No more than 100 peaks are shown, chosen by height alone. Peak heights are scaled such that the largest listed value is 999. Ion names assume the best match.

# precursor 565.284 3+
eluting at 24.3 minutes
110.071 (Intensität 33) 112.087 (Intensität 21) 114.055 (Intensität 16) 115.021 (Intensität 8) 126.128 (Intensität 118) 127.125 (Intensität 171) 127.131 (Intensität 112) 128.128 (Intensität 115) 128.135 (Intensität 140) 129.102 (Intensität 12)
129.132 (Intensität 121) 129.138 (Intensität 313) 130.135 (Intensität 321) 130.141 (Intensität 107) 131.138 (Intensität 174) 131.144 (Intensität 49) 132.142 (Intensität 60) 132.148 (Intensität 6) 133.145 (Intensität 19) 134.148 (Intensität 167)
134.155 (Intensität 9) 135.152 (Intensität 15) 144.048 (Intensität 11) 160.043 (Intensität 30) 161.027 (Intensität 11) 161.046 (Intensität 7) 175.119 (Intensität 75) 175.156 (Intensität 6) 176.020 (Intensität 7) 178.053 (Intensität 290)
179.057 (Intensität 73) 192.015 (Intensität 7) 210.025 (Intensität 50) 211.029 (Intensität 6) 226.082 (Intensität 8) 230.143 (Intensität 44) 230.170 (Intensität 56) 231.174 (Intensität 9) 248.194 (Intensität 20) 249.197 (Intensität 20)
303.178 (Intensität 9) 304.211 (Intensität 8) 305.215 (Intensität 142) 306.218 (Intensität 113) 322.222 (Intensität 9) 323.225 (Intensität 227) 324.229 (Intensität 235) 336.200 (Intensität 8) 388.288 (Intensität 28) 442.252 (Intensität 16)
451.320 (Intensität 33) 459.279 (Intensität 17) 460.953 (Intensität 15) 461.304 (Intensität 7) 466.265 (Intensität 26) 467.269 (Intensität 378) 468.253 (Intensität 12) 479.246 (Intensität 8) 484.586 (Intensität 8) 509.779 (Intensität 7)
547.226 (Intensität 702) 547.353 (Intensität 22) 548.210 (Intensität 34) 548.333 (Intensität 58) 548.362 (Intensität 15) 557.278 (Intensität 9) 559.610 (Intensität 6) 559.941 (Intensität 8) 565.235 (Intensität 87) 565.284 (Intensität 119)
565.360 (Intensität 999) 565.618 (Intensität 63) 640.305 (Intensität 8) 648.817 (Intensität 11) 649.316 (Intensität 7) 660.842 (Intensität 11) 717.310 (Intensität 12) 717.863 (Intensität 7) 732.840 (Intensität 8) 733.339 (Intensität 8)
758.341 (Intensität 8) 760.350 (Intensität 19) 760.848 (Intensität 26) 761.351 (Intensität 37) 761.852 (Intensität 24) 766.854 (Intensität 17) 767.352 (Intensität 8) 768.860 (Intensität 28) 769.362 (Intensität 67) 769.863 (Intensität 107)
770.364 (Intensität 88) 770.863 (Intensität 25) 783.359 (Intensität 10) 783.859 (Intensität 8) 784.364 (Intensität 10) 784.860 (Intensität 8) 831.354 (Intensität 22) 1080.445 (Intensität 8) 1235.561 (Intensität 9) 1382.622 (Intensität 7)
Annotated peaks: {"175.119": "y1", "459.279": "y3", "230.143": "y3++", "484.586": "y9+++", "114.055": "b1", "1235.561": "b8", "442.252": "y3-NH3", "557.278": "y4-NH3", "717.310": "y5-NH3", "831.354": "y6-NH3", "660.842": "y8-NH3++", "717.863": "y9-NH3++", "559.610": "parent-NH3+++", "565.284": "parent+++", "112.087": "imm(R-NH3)", "305.215": "cleaved tag", "126.128": "reporter ion", "127.125": "reporter ion", "127.131": "reporter ion", "128.128": "reporter ion", "128.135": "reporter ion", "129.132": "reporter ion", "129.138": "reporter ion", "130.135": "reporter ion", "130.141": "reporter ion", "131.138": "reporter ion", "131.144": "reporter ion", "132.142": "reporter ion", "132.148": "reporter ion", "133.145": "reporter ion", "134.148": "reporter ion", "134.155": "reporter ion", "135.152": "reporter ion", "559.941": "parent-NH3+++ iso1", "565.618": "parent+++ iso1"}
Proposed sequence: [Acetyl]-AENGK[TMTpro]NC[Carbamidomethyl]DQRR (prob. 0.90)
Formula: C60[13C]7H113N23[15N]2O24S | Matched intensity: 38% | Protein match: Vacuole membrane protein 1 (Vmp1, Q99KU0) | Position in protein: 2-12 | Species: Mus musculus | Observed mass: 1692.830 Da

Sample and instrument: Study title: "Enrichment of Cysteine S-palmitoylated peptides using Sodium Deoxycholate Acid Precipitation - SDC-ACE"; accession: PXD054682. Species in the dataset: Acyrthosiphon pisum and Mus musculus. The sample: material: tissue membrane protein fraction (pooled TMT mix of six tissues); tmt channels: kidney, heart, brain, liver, brown adipose tissue, white adipose tissue (2 replicates each), tissue mixture; extract: SDC-ACE enriched de-palmitoylated peptides; method: TMTpro labelling, high pH RP fractionation, Orbitrap Exploris 480, HCD; fraction: high pH fraction 04. The proteins were cleaved with trypsin. Fragmentation technique: HCD.